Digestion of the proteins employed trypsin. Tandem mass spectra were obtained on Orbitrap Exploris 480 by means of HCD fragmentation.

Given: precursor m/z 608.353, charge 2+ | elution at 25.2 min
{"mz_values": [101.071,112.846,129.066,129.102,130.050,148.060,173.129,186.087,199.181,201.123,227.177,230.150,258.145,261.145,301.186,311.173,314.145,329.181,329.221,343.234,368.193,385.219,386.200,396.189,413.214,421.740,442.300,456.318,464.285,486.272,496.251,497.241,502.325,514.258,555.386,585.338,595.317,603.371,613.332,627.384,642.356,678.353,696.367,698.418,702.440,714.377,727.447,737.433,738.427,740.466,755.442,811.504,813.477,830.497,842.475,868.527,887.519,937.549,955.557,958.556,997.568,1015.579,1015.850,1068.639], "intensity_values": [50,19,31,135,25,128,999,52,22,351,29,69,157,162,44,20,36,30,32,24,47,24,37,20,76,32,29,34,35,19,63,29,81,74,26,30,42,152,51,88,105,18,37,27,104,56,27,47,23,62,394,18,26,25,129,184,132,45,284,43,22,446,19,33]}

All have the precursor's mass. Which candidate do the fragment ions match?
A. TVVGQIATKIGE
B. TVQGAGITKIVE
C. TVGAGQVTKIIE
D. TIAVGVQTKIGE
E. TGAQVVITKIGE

C. The matched b and y ions number 4 for A, 10 for B, 20 for C, 2 for D and 2 for E.

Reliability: 99%
Assigned peaks: 101.071 imm(Q), 129.066 internal-GA, 130.050 y1-H2O+, 148.060 y1+, 173.129 a2+, 186.087 internal-GQ, 199.181 internal-II-CO, 201.123 b2+, 227.177 internal-II, 230.150 a3+, 258.145 b3+, 261.145 y2+, 301.186 a4+, 311.173 b4-H2O+, 314.145 internal-GAGQ, 329.181 b4+, 329.221 internal-VTK, 343.234 internal-TKI, 368.193 b5-H2O+, 386.200 b5+, 421.740 b9++, 442.300 internal-VTKI, 456.318 internal-TKII, 496.251 b6-H2O+, 497.241 b6-NH3+, 502.325 y4+, 514.258 b6+, 585.338 a7+, 595.317 b7-H2O+, 603.371 y5+, 613.332 b7+, 696.367 b8-H2O+, 702.440 y6+, 714.377 b8+, 813.477 y7-NH3+, 830.497 y7+, 842.475 b9+, 887.519 y8+, 937.549 b10-H2O+, 955.557 b10+, 958.556 y9+, 997.568 y10-H2O+, 1015.579 y10+, 1068.639 b11+